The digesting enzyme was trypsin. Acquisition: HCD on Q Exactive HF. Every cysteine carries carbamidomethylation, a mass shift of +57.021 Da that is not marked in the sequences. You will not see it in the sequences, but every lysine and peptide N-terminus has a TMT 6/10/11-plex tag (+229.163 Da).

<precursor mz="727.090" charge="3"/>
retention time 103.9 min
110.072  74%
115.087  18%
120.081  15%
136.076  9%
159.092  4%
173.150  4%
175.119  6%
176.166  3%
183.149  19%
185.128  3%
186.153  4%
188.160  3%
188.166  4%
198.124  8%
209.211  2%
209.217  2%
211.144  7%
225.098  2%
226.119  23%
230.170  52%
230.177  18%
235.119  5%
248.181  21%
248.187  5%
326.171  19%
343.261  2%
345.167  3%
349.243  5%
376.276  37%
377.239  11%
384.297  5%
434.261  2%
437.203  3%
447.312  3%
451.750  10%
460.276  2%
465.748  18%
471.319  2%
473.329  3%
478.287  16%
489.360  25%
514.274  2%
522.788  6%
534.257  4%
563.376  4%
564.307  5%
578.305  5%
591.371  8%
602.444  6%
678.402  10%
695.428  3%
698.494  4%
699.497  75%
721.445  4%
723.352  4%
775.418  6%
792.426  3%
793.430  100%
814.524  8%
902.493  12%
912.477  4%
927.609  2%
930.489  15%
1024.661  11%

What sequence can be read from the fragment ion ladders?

The precursor at m/z 727.090 with charge 3+ has a neutral mass of 2178.248 Da.

y series from the C-terminal end, starting value H2O + H+ (19.018):
y1 376.276: +357.258 = K(+229.16)
y2 489.360: +113.084 = L/I
y3 602.444: +113.084 = L/I
y4 699.497: +97.053 = P
y5 814.524: +115.027 = D
y6 927.609: +113.085 = L/I
y7 1024.661: +97.052 = P
MH+ minus the last y ion: 1154.59 = unidentified residues

From a start of one proton (1.007), the b ions read from the N-terminal end:
b1 377.239: +376.232 = F with the terminal +229.16
b2 478.287: +101.048 = T
b3 591.371: +113.084 = L/I
b4 678.402: +87.031 = S
b5 793.430: +115.028 = D
b6 930.489: +137.059 = H

Between the cleavages of b 930.489 and y 1024.661, by the precursor mass: 225.11 = perhaps P + Q (order unknown)

Partial sequence: FTLSDH[gap 225.11]PLDPLLK. L is written for L/I.

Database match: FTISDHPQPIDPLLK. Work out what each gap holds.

PQ weighs 225.111, for the gap of 225.11.
Total: 2178.245 Da calculated, 2178.248 Da from the precursor.

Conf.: firm
Labelled peaks: 376.276 = y1 | 489.360 = y2 | 602.444 = y3 | 699.497 = y4 | 814.524 = y5 | 927.609 = y6 | 1024.661 = y7 | 377.239 = b1 | 478.287 = b2 | 591.371 = b3 | 678.402 = b4 | 793.430 = b5 | 930.489 = b6 | 465.748 = b6 2+ | 514.274 = b7 2+ | 578.305 = b8 2+ | 902.493 = b14 2+ | 460.276 = b2-H2O | 775.418 = b5-H2O | 912.477 = b6-H2O | 349.243 = a1 | 563.376 = a3 | 183.149 = int. PI-CO | 198.124 = int. PQ-CO | 211.144 = int. PI | 226.119 = int. PQ | 235.119 = int. HP | 326.171 = int. PID | 110.072 = Imm-H | 120.081 = Imm-F | 230.170 = tag ion